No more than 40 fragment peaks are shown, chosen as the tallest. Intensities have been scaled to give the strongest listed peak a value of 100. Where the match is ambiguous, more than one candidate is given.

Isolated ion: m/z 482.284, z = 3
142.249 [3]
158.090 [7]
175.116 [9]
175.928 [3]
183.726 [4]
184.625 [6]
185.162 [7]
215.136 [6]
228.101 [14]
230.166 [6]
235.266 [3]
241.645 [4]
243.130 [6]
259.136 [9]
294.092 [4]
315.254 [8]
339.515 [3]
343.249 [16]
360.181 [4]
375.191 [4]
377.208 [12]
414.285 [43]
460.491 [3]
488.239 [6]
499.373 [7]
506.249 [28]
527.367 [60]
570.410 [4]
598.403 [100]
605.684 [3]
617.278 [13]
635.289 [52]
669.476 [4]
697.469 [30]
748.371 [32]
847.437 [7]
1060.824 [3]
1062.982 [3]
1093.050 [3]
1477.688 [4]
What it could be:
- [+229.1629]-IAIAVLEETTR	99%
Molecular formula: C61[13C]4H114N15[15N]O20
Cleavages seen: 9 of 10
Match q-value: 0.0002
Protein's organism: Mus musculus
Observed mass: 1443.830 Da
Order not fixed by the main ion series: none
Peaks accounted for: y(1)+ at 175.116; y(3)+ at 377.208; y(4)+ at 506.249; y(5)+ at 635.289; y(6)+ at 748.371; y(7)+ at 847.437; b(1)+ at 343.249; b(2)+ at 414.285; b(3)+ at 527.367; b(4)+ at 598.403; b(5)+ at 697.469; y(1)-NH3+ at 158.090; y(2)-NH3+ at 259.136; y(3)-NH3+ at 360.181; y(4)-H2O+ at 488.239; y(5)-H2O+ at 617.278; a(1)+ at 315.254; a(3)+ at 499.373; a(4)+ at 570.410; a(5)+ at 669.476; int(LE-CO) at 215.136; int(LE) at 243.130; whole tag at 230.166

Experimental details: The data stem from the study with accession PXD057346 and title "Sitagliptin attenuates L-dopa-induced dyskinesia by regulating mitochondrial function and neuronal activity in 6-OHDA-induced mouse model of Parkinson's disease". Sampled organism(s): Mus musculus. Experimental condition: run type: fraction series; material: striatum; mixed conditions: vehicle + L-dopa and sitagliptin + L-dopa; fraction: fraction 09. Proteins were cut into peptides with trypsin. Instrument = Orbitrap Exploris 240; fragmentation = HCD.